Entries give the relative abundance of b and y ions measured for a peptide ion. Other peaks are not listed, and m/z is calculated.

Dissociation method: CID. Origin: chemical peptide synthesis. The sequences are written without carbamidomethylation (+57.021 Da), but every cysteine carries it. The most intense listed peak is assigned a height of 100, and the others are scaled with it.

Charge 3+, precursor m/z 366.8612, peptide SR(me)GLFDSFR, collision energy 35
* (175.1190,5) "y1"
* (205.1133,12) "y3 2+"
* (214.6344,10) "b4 2+"
* (258.1561,3) "b2"
* (262.6268,59) "y4 2+"
* (288.1686,95) "b5 2+"
* (315.1775,4) "b3"
* (322.1874,31) "y2"
* (336.1610,56) "y5 2+"
* (345.6821,100) "b6 2+"
* (389.1981,19) "b7 2+"
* (409.2194,69) "y3"
* (428.2616,69) "b4"
* (506.2722,37) "y8 2+"
* (524.2463,99) "y4"
* (575.3300,33) "b5"
* (671.3148,7) "y5"
* (690.3569,5) "b6"

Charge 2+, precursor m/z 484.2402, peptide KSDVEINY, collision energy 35
* (182.0812,41) "y1"
* (216.1343,1) "b2"
* (280.1397,2) "b5 2+"
* (296.1241,45) "y2"
* (331.1612,1) "b3"
* (336.6818,3) "b6 2+"
* (393.7032,10) "b7 2+"
* (409.2082,14) "y3"
* (430.2296,21) "b4"
* (538.2507,14) "y4"
* (559.2722,31) "b5"
* (672.3563,79) "b6"
* (786.3992,100) "b7"

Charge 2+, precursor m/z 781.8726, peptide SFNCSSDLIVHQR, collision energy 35
* (235.1077,1) "b2"
* (303.1775,17) "y2"
* (349.1506,2) "b3"
* (440.2365,80) "y3"
* (440.7536,10) "y7 2+"
* (509.1813,7) "b4"
* (527.7856,2) "y9 2+"
* (539.3049,100) "y4"
* (596.2133,3) "b5"
* (607.8010,12) "y10 2+"
* (630.7875,2) "b11 2+"
* (652.3889,46) "y5"
* (664.8224,76) "y11 2+"
* (683.2454,2) "b6"
* (694.8168,1) "b12 2+"
* (738.3566,8) "y12 2+"
* (765.4730,51) "y6"
* (798.2723,7) "b7"
* (880.4999,20) "y7"
* (911.3564,10) "b8"
* (967.5320,35) "y8"
* (1024.4404,16) "b9"
* (1054.5640,39) "y9"
* (1123.5088,14) "b10"
* (1214.5946,13) "y10"
* (1260.5677,26) "b11"
* (1328.6376,6) "y11"
* (1388.6263,12) "b12"

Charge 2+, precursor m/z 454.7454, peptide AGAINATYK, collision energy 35
* (147.1128,2) "y1"
* (200.1030,20) "b3"
* (310.1761,10) "y2"
* (313.1870,17) "b4"
* (355.1976,2) "y6 2+"
* (390.7162,37) "y7 2+"
* (411.2238,15) "y3"
* (419.2269,10) "y8 2+"
* (427.2299,4) "b5"
* (482.2609,15) "y4"
* (498.2671,3) "b6"
* (596.3038,100) "y5"
* (599.3148,3) "b7"
* (709.3879,44) "y6"
* (762.3781,3) "b8"
* (780.4250,25) "y7"
* (837.4465,12) "y8"

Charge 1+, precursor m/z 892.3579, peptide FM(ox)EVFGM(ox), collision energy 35
* (295.1111,18) "b2"
* (370.1431,34) "y3"
* (424.1537,30) "b3"
* (469.2115,25) "y4"
* (523.2221,100) "b4"
* (598.2542,27) "y5"
* (670.2905,93) "b5"
* (727.3120,59) "b6"
* (745.2896,3) "y6"

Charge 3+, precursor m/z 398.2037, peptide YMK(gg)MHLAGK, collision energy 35
* (147.1128,2) "y1"
* (204.1343,3) "y2"
* (263.1608,3) "y5 2+"
* (269.1281,2) "b3 2+"
* (275.1714,7) "y3"
* (295.1111,7) "b2"
* (328.6811,10) "y6 2+"
* (388.2554,10) "y4"
* (403.1778,1) "b5 2+"
* (449.7500,100) "y7 2+"
* (459.7198,3) "b6 2+"
* (495.2384,3) "b7 2+"
* (515.2703,49) "y8 2+"
* (523.7491,3) "b8 2+"
* (525.3143,6) "y5"
* (537.2490,3) "b3"
* (656.3549,2) "y6"

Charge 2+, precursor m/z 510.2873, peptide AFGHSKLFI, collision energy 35
* (219.1128,5) "b2"
* (260.6783,6) "y4 2+"
* (276.1343,2) "b3"
* (279.1703,19) "y2"
* (371.2057,2) "b7 2+"
* (372.7238,17) "y6 2+"
* (392.2544,13) "y3"
* (401.2345,52) "y7 2+"
* (413.1932,10) "b4"
* (444.7400,100) "b8 2+"
* (474.7687,16) "y8 2+"
* (500.2252,6) "b5"
* (520.3494,3) "y4"
* (607.3813,16) "y5"
* (628.3202,13) "b6"
* (741.4042,18) "b7"
* (744.4403,5) "y6"
* (801.4617,15) "y7"
* (888.4727,16) "b8"

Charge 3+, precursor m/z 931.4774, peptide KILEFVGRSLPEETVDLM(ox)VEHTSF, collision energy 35
* (354.1660,3) "y3"
* (355.2704,5) "b3"
* (365.7285,2) "b6 2+"
* (472.2898,2) "b8 2+"
* (484.3130,4) "b4"
* (491.2249,16) "y4"
* (515.8058,2) "b9 2+"
* (547.7448,2) "y9 2+"
* (572.3478,29) "b10 2+"
* (597.2790,4) "y10 2+"
* (620.2675,9) "y5"
* (620.8743,8) "b11 2+"
* (631.3813,8) "b5"
* (685.3956,17) "b12 2+"
* (712.3241,9) "y12 2+"
* (719.3359,17) "y6"
* (730.4498,15) "b6"
* (749.9169,21) "b13 2+"
* (776.8454,5) "y13 2+"
* (787.4713,6) "b7"
* (800.4407,41) "b14 2+"
* (825.3718,46) "y14 2+"
* (849.9749,71) "b15 2+"
* (866.3713,31) "y7"
* (881.9138,15) "y15 2+"
* (907.4883,78) "b16 2+"
* (943.5724,4) "b8"
* (964.0304,34) "b17 2+"
* (979.4553,34) "y8"
* (1003.4804,4) "y17 2+"
* (1030.6044,15) "b9"
* (1031.9911,24) "y18 2+"
* (1037.5481,37) "b18 2+"
* (1081.5254,13) "y19 2+"
* (1087.0823,27) "b19 2+"
* (1094.4823,55) "y9"
* (1143.6885,68) "b10"
* (1151.6036,51) "b20 2+"
* (1155.0596,35) "y20 2+"
* (1193.5507,21) "y10"
* (1220.1331,37) "b21 2+"
* (1240.7412,4) "b11"
* (1270.6569,11) "b22 2+"
* (1276.1229,100) "y22 2+"
* (1294.5984,14) "y11"
* (1314.1729,10) "b23 2+"
* (1332.6649,55) "y23 2+"
* (1369.7838,5) "b12"
* (1423.6410,14) "y12"
* (1498.8264,3) "b13"
* (1552.6836,4) "y13"
* (1599.8740,2) "b14"
* (1649.7363,17) "y14"
* (1698.9425,1) "b15"
* (1762.8204,2) "y15"

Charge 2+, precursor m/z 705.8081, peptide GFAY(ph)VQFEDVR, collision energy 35
* (205.0972,2) "b2"
* (274.1874,26) "y2"
* (276.1343,10) "b3"
* (389.2143,23) "y3"
* (518.2569,49) "y4"
* (519.1639,55) "b4"
* (568.2446,2) "y8 2+"
* (603.7632,74) "y9 2+"
* (618.2324,56) "b5"
* (665.3253,100) "y5"
* (677.2974,6) "y10 2+"
* (746.2909,52) "b6"
* (793.3839,77) "y6"
* (892.4523,86) "y7"
* (893.3593,52) "b7"
* (1022.4019,25) "b8"
* (1135.4819,36) "y8"
* (1137.4288,28) "b9"
* (1206.5190,16) "y9"
* (1236.4973,25) "b10"